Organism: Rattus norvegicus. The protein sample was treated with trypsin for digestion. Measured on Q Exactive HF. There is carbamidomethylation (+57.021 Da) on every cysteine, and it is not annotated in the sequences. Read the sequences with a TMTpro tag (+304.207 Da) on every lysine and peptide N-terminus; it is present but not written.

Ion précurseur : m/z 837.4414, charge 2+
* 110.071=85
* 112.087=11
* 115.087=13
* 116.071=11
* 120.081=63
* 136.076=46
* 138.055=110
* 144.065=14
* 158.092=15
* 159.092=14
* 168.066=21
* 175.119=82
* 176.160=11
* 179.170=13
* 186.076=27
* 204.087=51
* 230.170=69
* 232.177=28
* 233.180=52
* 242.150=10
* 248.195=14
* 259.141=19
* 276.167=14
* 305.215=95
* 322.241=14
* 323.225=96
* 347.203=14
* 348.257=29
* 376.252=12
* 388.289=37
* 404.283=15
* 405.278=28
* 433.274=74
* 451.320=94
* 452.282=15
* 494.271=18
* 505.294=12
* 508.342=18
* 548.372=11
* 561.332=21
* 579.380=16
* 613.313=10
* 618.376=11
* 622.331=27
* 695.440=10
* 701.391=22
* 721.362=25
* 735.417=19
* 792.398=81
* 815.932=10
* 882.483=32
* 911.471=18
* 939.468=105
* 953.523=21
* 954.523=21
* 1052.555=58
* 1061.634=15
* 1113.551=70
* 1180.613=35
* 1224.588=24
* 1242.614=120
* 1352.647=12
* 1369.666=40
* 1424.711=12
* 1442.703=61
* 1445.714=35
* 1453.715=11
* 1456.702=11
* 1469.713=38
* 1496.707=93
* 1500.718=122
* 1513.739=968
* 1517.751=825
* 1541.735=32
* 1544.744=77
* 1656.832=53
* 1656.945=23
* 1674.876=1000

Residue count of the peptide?
Residue count: 11.

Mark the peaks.
175.119,y1 +R
276.167,y2 +T
347.203,y3 +A
494.271,y4 +F
622.331,y5 +Q
735.417,y6 +I
882.483,y7 +F
953.523,y8 +A
1113.551,y9 +C
433.274,b1 +Q
561.332,b2 +Q
721.362,b3 +C
792.398,b4 +A
939.468,b5 +F
1052.555,b6 +I
1180.613,b7 +Q
158.092,y1-NH3
259.141,y2-NH3
1224.588,y10-NH3
405.278,a1
911.471,a5
112.087,imm(R-NH3)
120.081,imm(F)
305.215,tag ion
954.523,y8+i

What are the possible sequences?
QQCAFIQFATR [confident]

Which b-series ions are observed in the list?
b1, b2, b3, b4, b5, b6 and b7.

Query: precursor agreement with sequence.
m/z (calc) = 837.4413; error = +0.1 ppm.